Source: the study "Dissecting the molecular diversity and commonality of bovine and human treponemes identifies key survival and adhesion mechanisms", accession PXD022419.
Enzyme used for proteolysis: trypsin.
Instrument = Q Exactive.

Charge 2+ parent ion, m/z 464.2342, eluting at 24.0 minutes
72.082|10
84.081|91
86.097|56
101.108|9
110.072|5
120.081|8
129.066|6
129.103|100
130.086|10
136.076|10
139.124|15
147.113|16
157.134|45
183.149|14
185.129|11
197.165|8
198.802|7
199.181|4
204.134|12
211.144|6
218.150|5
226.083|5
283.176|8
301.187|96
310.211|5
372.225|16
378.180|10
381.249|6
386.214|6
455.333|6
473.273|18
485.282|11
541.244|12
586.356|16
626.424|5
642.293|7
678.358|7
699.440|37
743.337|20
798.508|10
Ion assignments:
147.113	y1 +K
218.150	y2 +A
378.180	y3 +C(+57.02)
541.244	y4 +Y
642.293	y5 +T
743.337	y6 +T
185.129	b2 +AI
129.103	y1-H2O
130.086	y1-NH3
157.134	a2
84.081	immonium K-NH3
86.097	immonium L/I
101.108	immonium K
136.076	immonium Y
Top hit: AITTYC(+57.02)AK
Confidence in the match: very strong, 99%
Other contenders: -
Explained intensity: 54%; Cleavages seen: 6 of 7; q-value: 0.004